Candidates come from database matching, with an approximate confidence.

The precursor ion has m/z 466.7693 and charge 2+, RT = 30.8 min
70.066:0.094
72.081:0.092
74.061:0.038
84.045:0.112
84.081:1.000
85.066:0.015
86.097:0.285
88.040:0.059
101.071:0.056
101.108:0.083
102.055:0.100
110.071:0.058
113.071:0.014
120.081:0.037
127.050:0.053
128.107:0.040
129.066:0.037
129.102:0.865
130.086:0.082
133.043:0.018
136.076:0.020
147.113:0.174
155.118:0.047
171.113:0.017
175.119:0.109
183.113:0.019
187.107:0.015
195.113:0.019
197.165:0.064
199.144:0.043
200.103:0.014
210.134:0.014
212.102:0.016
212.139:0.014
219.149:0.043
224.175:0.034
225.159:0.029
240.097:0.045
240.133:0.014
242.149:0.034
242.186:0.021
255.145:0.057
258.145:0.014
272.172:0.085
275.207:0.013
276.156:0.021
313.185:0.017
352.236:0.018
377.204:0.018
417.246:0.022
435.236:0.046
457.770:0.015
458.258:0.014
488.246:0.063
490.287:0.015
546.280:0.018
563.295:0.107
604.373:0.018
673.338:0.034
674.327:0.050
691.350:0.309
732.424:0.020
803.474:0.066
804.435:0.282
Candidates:
#1 KLQQYPR, confident, 99%
Mods: none; Theoretical neutral mass: 931.5240 Da; Matched intensity: 53%; Bonds covered: 6 of 6; Organism: Mus musculus
Peaks accounted for:
imm(K-NH3): 84.081
y5: 691.350
imm(L/I): 86.097
y6: 804.435
imm(Q-NH3): 84.045
y1: 175.119
y4: 563.295
imm(P): 70.066
y2: 272.172
a1: 101.108
y2-NH3: 255.145
imm(Q): 101.071
y5-NH3: 674.327
y3: 435.236
b2-H2O: 224.175
b2-NH3: 225.159
b2: 242.186
imm(Y): 136.076
b3-H2O: 352.236
precursor-NH3++: 458.258

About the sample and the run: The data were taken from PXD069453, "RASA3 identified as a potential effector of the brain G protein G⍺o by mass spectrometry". This one is from Mus musculus. Sample details: material: whole brain lysate immunoprecipitate; treatment: anti-Gαo IP, GTPγS; dose: 100 µM nucleotide; extract: gel plug in-gel tryptic digest. Enzymatic digestion was performed using trypsin. Acquisition was done on Q Exactive Plus.